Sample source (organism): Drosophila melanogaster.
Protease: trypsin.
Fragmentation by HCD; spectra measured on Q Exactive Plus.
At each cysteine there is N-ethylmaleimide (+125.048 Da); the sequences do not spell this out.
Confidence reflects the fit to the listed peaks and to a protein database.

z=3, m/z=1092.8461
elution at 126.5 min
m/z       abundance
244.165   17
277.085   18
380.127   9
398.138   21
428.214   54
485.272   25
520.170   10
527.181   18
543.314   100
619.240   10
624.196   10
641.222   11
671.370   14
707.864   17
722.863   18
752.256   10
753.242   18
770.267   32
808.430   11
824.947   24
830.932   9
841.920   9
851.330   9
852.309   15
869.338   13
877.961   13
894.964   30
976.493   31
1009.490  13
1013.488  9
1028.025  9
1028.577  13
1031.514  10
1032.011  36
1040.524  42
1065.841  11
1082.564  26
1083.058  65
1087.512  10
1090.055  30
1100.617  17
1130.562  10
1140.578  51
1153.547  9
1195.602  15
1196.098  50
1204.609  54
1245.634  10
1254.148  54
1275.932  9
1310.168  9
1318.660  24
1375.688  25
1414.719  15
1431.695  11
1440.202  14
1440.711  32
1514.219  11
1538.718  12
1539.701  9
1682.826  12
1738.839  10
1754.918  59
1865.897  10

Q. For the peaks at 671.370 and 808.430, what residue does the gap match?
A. The residue matching the gap of 137.060 is histidine (H), residue mass 137.059.

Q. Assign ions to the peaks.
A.
- int(M[Oxidation]E), 277.085
- b3-H2O, 380.127
- b3, 398.138
- int(M[Oxidation]ENE), 520.170
- b4, 527.181
- y5, 543.314
- b5-NH3, 624.196
- b5, 641.222
- y6, 671.370
- y13 2+, 707.864
- b6-H2O, 752.256
- b6-NH3, 753.242
- b6, 770.267
- y7, 808.430
- y15 2+, 830.932
- b7-H2O, 851.330
- b7-NH3, 852.309
- b7, 869.338
- y17 2+, 894.964
- y18 2+, 976.493
- y27 3+, 1009.490
- y19-H2O 2+, 1031.514
- y19-NH3 2+, 1032.011
- y19 2+, 1040.524
- y20 2+, 1090.055
- y10, 1130.562
- y21 2+, 1140.578
- y22-H2O 2+, 1195.602
- y22-NH3 2+, 1196.098
- y22 2+, 1204.609
- y23-NH3 2+, 1245.634
- y23 2+, 1254.148
- y24 2+, 1318.660
- y25 2+, 1375.688
- y13, 1414.719
- y26-NH3 2+, 1431.695
- y26 2+, 1440.202
- y26 2+ isotope, 1440.711

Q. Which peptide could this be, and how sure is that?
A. SYM[Oxidation]ENEVQTVQYGAFVGQVNHAHQPPTTK
Estimated confidence: high